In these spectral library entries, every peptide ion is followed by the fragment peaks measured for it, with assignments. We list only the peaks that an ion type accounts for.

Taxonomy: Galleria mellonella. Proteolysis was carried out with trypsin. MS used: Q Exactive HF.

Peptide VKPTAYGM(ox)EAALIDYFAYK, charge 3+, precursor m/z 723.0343
228.171 32 b2
251.103 10 int(DY-CO)
252.134 14 int(PTA-H2O)
270.145 18 int(PTA)
279.098 17 int(DY)
283.144 9 int(YF-CO)
310.178 42 y2
311.140 9 int(YF)
334.108 9 int(GM(ox)E)
342.203 10 int(LID)
381.214 36 y3
382.178 16 int(YFA)
392.183 9 int(IDY)
426.167 25 int(DYF)
497.201 28 int(DYFA)
528.281 32 y4
532.760 10 b10++
637.267 10 int(PTAYGM(ox))
691.348 45 y5
717.394 16 b7
806.372 100 y6
864.429 13 b8
919.458 94 y7
993.477 20 b9
1032.544 52 y8
1071.546 8 b11-CH4SO
1103.580 59 y9
1135.547 34 b11
1174.623 13 y10
1248.632 9 b12
1249.626 10 b12 13C
1303.663 11 y11
Certainty: 99%

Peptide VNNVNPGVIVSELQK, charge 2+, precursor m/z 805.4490
214.119 56 b2
215.140 10 int(EL-CO)
229.094 17 int(NN)
242.150 5 int(LQ)
243.134 15 int(EL)
254.150 13 int(PGV)
258.145 7 y2-NH3
275.172 5 y2
300.167 5 a3
310.150 5 b3-H2O
311.135 17 b3-NH3
328.162 76 b3
367.236 13 int(PGVI)
368.194 7 int(VNPG)
388.255 7 y3
399.235 14 a4
410.205 4 b4-NH3
427.231 17 b4
429.237 5 int(IVSE)
442.206 7 int(NNVN)
466.303 10 int(PGVIV)
517.298 7 y4
524.248 9 b5-NH3
535.320 5 y10++
541.274 5 b5
604.333 29 y5
703.401 20 y6
816.484 27 y7
915.552 5 y8
972.577 14 y9
1052.608 4 y10-NH3
1069.628 100 y10
1183.671 39 y11
1282.748 7 y12
Certainty: 99%